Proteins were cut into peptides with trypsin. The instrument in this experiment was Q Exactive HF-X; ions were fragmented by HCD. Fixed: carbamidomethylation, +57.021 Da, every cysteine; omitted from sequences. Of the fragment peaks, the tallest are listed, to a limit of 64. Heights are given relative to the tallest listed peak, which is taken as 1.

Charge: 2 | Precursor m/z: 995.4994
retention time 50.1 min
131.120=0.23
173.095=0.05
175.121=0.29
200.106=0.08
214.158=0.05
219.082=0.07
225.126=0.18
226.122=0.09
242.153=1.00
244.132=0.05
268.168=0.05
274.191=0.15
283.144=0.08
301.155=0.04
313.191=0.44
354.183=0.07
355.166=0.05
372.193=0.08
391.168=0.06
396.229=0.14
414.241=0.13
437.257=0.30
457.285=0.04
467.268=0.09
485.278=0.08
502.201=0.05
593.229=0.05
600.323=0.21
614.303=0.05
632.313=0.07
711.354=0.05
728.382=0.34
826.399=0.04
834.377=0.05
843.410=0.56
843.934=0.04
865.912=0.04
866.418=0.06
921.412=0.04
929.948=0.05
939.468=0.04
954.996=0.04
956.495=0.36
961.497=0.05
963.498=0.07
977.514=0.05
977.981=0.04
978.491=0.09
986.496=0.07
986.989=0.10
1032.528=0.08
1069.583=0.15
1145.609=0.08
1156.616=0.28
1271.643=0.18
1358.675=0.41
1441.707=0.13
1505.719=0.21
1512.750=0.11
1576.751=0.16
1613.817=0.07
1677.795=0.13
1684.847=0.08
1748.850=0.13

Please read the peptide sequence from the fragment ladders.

Precursor m/z 995.4994 at 2+ works out to 1988.984 Da neutral mass.

The y ions, taken from the C-terminus, build up from water plus a proton (19.018):
y1 175.121: +156.103 = R
y2 274.191: +99.070 = V
y3 437.257: +163.066 = Y
y4 600.323: +163.066 = Y
y5 728.382: +128.059 = Q
y6 843.410: +115.028 = D
y7 956.495: +113.085 = L/I
y8 1069.583: +113.088 = L/I
y9 1156.616: +87.033 = S
y10 1271.643: +115.027 = D
y11 1358.675: +87.032 = S
y12 1505.719: +147.044 = M(+15.99)
y13 1576.751: +71.032 = A
y14 1677.795: +101.044 = T
y15 1748.850: +71.055 = A
MH+ - last y ion: 241.14 = a gap, perhaps L/I + Q

b ions in order from the N-terminus, measured from a proton (1.007):
b2 242.153: +241.146 = a gap, perhaps L/I + Q
b3 313.191: +71.038 = A
b4 414.241: +101.050 = T
b5 485.278: +71.037 = A
b6 632.313: +147.035 = M(+15.99)
b8 834.377: +202.064 = a gap, perhaps A + M, or D + S
b9 921.412: +87.035 = S

Result: (241.146 Da)ATAM(+15.99)SDSLLDQYYVR, incomplete where a mass is shown. L = Leu or Ile.

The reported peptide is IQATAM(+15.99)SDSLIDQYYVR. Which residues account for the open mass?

- IQ: calculated 241.143, observed 241.146
Its calculated mass is 1988.951 Da, and the precursor gives 1988.984.

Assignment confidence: secure, 99%
Ions assigned: 173.095: internal AT, 175.121: y1, 200.106: internal QA, 214.158: a2, 219.082: internal AM(+15.99), 225.126: b2-NH3, 226.122: internal ATA-H2O, 242.153: b2, 244.132: internal ATA, 274.191: y2, 283.144: internal QAT-H2O, 301.155: internal QAT, 313.191: b3, 372.193: internal QATA, 391.168: internal ATAM(+15.99), 396.229: b4-H2O, 414.241: b4, 437.257: y3, 457.285: a5, 467.268: b5-H2O, 485.278: b5, 600.323: y4, 614.303: b6-H2O, 632.313: b6, 711.354: y5-NH3, 728.382: y5, 834.377: b8, 843.410: y6, 865.912: y15-H2O 2+, 866.418: y15-NH3 2+, 921.412: b9, 929.948: y16-H2O 2+, 939.468: y7-NH3, 956.495: y7, 963.498: precursor-CH4SO 2+, 986.496: precursor-H2O 2+, 986.989: precursor-NH3 2+, 1069.583: y8, 1156.616: y9, 1271.643: y10, 1358.675: y11, 1441.707: y12-CH4SO, 1505.719: y12, 1512.750: y13-CH4SO, 1576.751: y13, 1677.795: y14, 1684.847: y15-CH4SO, 1748.850: y15